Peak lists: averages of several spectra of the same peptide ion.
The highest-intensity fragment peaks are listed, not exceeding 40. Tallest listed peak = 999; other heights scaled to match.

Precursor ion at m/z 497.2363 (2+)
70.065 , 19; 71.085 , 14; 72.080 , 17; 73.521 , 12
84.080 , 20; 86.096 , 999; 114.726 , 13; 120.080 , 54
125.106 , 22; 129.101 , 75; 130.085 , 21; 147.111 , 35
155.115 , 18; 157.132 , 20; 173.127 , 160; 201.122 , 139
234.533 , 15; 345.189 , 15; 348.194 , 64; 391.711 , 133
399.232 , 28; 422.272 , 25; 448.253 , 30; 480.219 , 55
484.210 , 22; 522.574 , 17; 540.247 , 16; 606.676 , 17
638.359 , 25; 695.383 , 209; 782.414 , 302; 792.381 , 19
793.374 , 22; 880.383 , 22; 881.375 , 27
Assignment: LSPT[+79.9663]PPSSK, probability 60% / LSPTPPSS[+79.9663]K, probability 15% / LSPTPPS[+79.9663]SK, probability 15%
These differ only in where the modification sits.
From protein: Nascent polypeptide-associated complex subunit alpha, muscle-specific form (Naca, P70670)
Location: 745-753
Protein's organism: Mus musculus
Peak annotations, taking the likeliest candidate:
147.111,y1
793.374,y7
880.383,y8
201.122,b2
129.101,y1-H2O
130.085,y1-NH3
695.383,y7-H3PO4
348.194,y7-H3PO4²⁺
782.414,y8-H3PO4
391.711,y8-H3PO4²⁺
173.127,a2
448.253,parent-H3PO4²⁺
70.065,imm. P
84.080,imm. K-NH3
86.096,imm. L/I

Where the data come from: The sample analysed here came from Mus musculus. Fragmentation: HCD.